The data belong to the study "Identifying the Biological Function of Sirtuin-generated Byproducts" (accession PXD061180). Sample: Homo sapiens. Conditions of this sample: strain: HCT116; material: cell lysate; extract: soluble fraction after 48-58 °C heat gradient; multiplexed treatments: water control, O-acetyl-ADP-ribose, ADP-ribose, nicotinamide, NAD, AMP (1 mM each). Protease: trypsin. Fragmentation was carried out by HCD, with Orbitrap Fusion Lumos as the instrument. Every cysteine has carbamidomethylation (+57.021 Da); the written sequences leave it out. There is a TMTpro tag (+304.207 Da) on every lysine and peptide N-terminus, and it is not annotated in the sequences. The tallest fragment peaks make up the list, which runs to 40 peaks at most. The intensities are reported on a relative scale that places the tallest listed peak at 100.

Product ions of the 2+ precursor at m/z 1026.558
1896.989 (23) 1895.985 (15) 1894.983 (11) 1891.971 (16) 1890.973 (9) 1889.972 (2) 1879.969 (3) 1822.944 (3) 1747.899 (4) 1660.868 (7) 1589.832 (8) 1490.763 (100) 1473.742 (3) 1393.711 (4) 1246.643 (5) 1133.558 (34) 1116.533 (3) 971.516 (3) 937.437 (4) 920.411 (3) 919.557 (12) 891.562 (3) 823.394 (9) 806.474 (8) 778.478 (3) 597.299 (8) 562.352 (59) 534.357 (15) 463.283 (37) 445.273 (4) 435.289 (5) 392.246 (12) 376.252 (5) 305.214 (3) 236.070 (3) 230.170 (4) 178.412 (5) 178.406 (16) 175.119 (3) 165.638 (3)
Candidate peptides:
1) SAVPFLPVNPEYSATR | 0.99
Chemical formula: C88[13C]7H147N21[15N]2O27 | Calculated mass: 2051.1012 Da | Species: Homo sapiens | Residues the ladder does not order: P7-V8, P10-E11, Y12-T15
What each peak is: [(175.119, "y1"), (305.214, "tag ion"), (392.246, "b1"), (435.289, "a2"), (445.273, "b2-H2O"), (463.283, "b2"), (534.357, "a3"), (562.352, "b3"), (597.299, "y5"), (778.478, "a5"), (806.474, "b5"), (823.394, "y7"), (891.562, "a6"), (919.557, "b6"), (920.411, "y8-NH3"), (937.437, "y8"), (1116.533, "y10-NH3"), (1133.558, "y10"), (1246.643, "y11"), (1393.711, "y12"), (1473.742, "y13-NH3"), (1490.763, "y13"), (1589.832, "y14"), (1660.868, "y15")]